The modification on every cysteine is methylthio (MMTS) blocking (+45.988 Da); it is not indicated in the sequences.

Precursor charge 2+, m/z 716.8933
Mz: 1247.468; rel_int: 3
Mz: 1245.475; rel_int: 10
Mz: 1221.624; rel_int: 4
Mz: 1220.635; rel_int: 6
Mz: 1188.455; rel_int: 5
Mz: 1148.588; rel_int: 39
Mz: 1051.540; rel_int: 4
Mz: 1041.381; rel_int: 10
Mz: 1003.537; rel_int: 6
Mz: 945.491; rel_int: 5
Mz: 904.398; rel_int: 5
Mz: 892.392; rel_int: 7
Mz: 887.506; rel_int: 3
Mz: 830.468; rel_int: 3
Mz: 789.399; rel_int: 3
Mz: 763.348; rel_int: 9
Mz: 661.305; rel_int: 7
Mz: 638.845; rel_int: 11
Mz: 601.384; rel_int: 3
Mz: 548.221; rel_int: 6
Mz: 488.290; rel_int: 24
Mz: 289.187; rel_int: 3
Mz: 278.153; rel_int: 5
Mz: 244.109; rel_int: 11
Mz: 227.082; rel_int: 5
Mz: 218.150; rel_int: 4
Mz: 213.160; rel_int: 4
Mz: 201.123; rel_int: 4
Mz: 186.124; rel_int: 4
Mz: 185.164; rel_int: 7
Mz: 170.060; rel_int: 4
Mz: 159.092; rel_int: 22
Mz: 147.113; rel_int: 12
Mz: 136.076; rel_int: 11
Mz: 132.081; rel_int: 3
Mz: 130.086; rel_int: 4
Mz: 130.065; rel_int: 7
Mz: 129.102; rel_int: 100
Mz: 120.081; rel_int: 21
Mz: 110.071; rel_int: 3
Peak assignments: 147.11 y1, 278.15 y2, 488.29 y4, 1051.54 y9, 1148.59 y10, 638.85 y11^2, 945.49 b9, 130.09 y1-NH3, 129.10 a2, 548.22 int. PSCTI, 661.31 int. PSCTII
Shortlist:
  GVKPSCTIIPLMK - high, 99%
Modified residues: only the fixed ones; Molecular formula: C63H113N15O16S3; Error: +4.8 ppm; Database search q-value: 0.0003; Protein match: Fatty acid synthase (Fasn, P12785); Position in protein: 774-786; Taxon: Rattus norvegicus; Precursor neutral mass: 1431.772 Da
Probably co-isolated: WGFCETEEDAAK, 2+, precursor 716.28. Ions: 218.15 y2, 244.11 b2, 289.19 y3, 763.35 y7, 892.39 y8, 1041.38 y9, 1188.46 y10, 1245.48 y11

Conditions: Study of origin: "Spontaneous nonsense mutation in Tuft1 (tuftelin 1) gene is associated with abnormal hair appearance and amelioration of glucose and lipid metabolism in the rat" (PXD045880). The sample was taken from Rattus norvegicus. Sample conditions: strain: BXH6 recombinant inbred; material: liver; genotype: wild type. enzyme=trypsin. Tandem mass spectra were obtained on Orbitrap Exploris 480 by means of HCD fragmentation.